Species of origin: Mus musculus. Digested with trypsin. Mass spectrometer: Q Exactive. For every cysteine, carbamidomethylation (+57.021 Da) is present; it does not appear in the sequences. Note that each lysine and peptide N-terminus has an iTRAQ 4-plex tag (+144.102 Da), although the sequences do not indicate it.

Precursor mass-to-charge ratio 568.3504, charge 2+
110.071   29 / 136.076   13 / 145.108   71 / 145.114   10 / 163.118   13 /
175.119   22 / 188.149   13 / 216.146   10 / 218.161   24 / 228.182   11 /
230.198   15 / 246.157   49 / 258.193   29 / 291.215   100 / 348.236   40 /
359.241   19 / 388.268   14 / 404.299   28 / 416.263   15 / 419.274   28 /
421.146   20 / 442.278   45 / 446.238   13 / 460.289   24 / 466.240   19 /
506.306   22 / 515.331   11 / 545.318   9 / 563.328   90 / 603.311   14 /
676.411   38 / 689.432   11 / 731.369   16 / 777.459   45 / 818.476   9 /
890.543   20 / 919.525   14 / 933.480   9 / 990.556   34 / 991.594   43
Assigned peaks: 291.22 = y1 +K, 348.24 = y2 +G, 419.27 = y3 +A, 506.31 = y4 +S, 563.33 = y5 +G, 676.41 = y6 +I, 777.46 = y7 +T, 890.54 = y8 +L, 246.16 = b1 +T, 359.24 = b2 +L, 460.29 = b3 +T, 545.32 = y5-H2O, 442.28 = b3-H2O, 218.16 = a1, 145.11 = intact tag
Top hit: TLTIGSAGK
ID confidence: 70%
Alternatives: TITIGSAGK (30%)
Precursor neutral mass: 1134.686 Da